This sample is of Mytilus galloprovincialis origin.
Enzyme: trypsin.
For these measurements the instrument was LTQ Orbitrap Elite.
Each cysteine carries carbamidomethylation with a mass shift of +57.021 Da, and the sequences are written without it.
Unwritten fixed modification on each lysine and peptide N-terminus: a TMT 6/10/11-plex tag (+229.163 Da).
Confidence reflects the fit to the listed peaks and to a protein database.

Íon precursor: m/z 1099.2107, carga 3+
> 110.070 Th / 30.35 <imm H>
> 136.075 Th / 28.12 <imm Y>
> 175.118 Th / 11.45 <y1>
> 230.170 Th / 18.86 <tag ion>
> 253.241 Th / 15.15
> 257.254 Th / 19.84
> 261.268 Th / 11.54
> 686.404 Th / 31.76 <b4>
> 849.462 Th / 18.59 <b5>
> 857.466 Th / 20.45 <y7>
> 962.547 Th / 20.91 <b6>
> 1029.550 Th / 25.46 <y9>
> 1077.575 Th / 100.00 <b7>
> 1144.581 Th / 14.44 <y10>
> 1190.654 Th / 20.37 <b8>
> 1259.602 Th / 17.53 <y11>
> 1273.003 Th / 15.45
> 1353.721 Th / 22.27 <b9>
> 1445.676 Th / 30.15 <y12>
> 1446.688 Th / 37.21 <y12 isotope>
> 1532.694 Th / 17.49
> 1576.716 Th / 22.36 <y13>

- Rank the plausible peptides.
  LQTNYIDLYQTHMWDDATPIEETLR
Probability correct: 99%

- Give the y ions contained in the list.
  y1, y7, y9, y10, y11, y12 and y13.